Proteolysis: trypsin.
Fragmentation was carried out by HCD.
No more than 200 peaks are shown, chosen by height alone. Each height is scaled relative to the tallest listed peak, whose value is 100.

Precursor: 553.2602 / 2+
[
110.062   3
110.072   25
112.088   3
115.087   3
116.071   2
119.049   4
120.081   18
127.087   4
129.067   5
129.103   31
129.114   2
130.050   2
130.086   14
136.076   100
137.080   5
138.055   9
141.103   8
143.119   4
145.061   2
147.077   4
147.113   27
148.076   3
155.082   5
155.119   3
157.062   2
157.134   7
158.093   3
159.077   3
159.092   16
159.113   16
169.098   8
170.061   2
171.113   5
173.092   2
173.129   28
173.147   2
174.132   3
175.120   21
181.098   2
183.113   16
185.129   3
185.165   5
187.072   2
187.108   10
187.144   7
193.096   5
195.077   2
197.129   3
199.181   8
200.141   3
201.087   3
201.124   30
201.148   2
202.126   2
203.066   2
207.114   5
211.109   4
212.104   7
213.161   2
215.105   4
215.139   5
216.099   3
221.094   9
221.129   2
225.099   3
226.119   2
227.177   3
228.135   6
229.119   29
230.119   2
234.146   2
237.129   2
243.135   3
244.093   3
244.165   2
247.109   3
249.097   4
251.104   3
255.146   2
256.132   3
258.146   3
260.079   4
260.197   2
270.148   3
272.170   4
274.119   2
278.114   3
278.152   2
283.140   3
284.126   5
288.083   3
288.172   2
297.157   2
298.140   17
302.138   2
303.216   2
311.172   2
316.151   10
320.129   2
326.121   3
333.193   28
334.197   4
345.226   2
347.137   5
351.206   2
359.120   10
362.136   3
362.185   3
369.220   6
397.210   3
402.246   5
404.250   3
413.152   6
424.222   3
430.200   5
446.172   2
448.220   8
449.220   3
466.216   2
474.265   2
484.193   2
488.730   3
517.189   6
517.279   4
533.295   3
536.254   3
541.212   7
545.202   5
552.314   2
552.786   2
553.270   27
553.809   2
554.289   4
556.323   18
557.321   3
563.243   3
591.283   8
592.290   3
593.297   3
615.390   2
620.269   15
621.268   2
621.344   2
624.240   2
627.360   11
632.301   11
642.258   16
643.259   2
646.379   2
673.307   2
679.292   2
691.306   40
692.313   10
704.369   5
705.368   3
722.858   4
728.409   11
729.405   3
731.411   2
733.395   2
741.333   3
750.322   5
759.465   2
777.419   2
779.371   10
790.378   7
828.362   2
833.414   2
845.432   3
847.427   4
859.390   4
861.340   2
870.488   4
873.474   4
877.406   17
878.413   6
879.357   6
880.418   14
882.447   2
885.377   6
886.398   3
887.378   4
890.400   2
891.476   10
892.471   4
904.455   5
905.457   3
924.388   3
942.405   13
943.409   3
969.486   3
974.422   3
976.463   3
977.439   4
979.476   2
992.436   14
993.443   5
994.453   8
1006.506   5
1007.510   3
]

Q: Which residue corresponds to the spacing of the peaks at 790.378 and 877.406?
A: The residue matching the gap of 87.028 is serine (S), residue mass 87.032.

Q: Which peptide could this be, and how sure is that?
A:
- LDSVAGDDWK (confidence 99%)

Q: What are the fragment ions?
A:
691.306,y6
129.103,y1-H2O
201.124,a2
229.119,b2
333.193,y2
147.113,y1
298.140,b3-H2O
877.406,y8
159.092,imm. W
620.269,y5
992.436,y9
130.086,y1-NH3
692.313,y6 M+1
316.151,b3
359.120,internal-AGDD
448.220,y3
790.378,y7
228.135,internal-VAG
878.413,y8 M+1
430.200,y8-H2O(2+)
993.443,y9 M+1
284.126,internal-DSV-H2O
211.109,b2-H2O
334.197,y2 M+1
859.390,y8-H2O
974.422,y9-H2O
258.146,internal-SVA
244.093,internal-AGD
563.243,y4
449.220,y3 M+1
288.083,internal-GDD
397.210,b4-H2O
302.138,internal-DSV
202.126,a2 M+1
230.119,b2 M+1
621.268,y5 M+1
Another precursor seems to contribute: VDYTAPNIGR [z=2] - y1 175.120, b2 215.105, y3 345.226, y5 556.323, y6 627.360, y7 728.409, y8 891.476